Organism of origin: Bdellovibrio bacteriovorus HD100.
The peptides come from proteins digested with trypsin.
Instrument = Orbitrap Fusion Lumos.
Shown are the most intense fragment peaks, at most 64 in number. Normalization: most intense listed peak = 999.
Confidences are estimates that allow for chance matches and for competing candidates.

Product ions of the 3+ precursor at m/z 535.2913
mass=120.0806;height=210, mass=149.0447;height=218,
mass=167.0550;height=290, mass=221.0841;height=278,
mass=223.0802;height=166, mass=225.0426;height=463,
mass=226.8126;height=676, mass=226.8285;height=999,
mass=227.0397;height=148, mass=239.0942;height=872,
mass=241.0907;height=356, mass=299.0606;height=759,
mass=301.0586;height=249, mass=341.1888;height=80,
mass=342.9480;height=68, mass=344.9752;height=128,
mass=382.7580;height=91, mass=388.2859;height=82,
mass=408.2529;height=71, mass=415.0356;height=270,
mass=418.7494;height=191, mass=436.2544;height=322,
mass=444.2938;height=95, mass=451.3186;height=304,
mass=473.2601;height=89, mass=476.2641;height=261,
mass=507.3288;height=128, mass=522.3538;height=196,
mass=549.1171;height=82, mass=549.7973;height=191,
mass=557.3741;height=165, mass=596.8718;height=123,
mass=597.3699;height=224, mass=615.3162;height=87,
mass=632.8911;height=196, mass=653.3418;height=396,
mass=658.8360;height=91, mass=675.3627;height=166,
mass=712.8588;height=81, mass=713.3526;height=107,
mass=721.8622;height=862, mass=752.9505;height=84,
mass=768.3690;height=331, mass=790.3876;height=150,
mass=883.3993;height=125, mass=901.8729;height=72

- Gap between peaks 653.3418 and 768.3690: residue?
  Here the gap is 115.0272, a match for aspartate (D) with its residue mass of 115.0269.

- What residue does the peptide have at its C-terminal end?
  Arginine (R).

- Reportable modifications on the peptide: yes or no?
  Yes, this peptide carries a TMTpro tag on the N-terminus.

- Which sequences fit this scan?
  [TMTpro]-RIFDDFMSLR
Assignment confidence: 99%

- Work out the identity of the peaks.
  y(5) = 653.3418 | y(6) +D = 768.3690 | y(7) +D = 883.3993 | b(4) 2+ = 418.7494 | b(5) 2+ +D = 476.2641 | b(6) 2+ +F = 549.7973 | b(7) 2+ +M = 615.3162 | b(8) 2+ +S = 658.8360 | b(2)-NH3 = 557.3741 | imm. F = 120.0806

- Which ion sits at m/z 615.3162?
  Assignment for m/z 615.3162: b(7) 2+, i.e. the first 7 residues (RIFDDFM), charge 2+.

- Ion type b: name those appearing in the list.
  b4, b5, b6, b7 and b8.

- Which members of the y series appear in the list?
  y5, y6 and y7.

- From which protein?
  Uncharacterized protein (Bd2744, Q6MJM8), residues 312 to 321.